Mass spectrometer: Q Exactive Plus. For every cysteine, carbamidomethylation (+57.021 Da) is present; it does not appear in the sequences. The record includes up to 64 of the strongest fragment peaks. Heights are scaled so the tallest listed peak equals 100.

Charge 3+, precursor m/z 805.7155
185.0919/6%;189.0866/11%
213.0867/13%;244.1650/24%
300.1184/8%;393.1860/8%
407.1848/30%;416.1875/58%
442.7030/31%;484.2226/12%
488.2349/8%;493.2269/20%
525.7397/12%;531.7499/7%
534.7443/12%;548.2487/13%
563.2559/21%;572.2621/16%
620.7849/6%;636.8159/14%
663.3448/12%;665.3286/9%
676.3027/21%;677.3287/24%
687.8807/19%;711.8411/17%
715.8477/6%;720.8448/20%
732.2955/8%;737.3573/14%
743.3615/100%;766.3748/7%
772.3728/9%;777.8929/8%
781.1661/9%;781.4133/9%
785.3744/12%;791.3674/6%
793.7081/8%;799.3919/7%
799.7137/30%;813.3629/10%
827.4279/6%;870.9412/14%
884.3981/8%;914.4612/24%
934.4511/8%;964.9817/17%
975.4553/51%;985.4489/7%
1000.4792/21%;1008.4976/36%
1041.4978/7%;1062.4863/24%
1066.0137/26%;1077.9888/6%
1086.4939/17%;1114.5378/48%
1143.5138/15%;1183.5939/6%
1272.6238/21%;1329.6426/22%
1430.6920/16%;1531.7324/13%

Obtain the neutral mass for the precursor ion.
2414.125 Da, where the mass equals 3 times (m/z − 1.00728).

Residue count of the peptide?
Residue count: 23.

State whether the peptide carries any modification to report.
No, there is none to report.

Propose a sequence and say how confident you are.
{"GRSDPYHATTGPLSPSKDCGSPK": "confident, 99%"}

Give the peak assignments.
y2 244.1650, y5 548.2487, y7 791.3674, y9 975.4553, y9^2+ 488.2349, y10 1062.4863, y10^2+ 531.7499, y12 1272.6238, y12^2+ 636.8159, y13 1329.6426, y13^2+ 665.3286, y14 1430.6920, y14^2+ 715.8477, y15 1531.7324, y15^2+ 766.3748, y19^2+ 1000.4792, b4 416.1875, b6 676.3027, b7 813.3629, b7^2+ 407.1848, b8 884.3981, b8^2+ 442.7030, b9 985.4489, b9^2+ 493.2269, b10 1086.4939, b11 1143.5138, b11^2+ 572.2621, b12^2+ 620.7849, b13^2+ 677.3287, b14^2+ 720.8448, b18^2+ 934.4511, b9-H2O^2+ 484.2226, b10-H2O^2+ 534.7443, b11-H2O^2+ 563.2559, b14-H2O^2+ 711.8411, a7 785.3744, parent-H2O^3+ 799.7137, internal-SP 185.0919, internal-DP 213.0867, internal-SDP 300.1184

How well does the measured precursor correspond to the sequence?
The deviation from the calculated m/z of 805.7168 is -1.6 ppm.

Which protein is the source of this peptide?
Gap junction alpha-1 protein (Gja1, P23242), residues 242 to 264.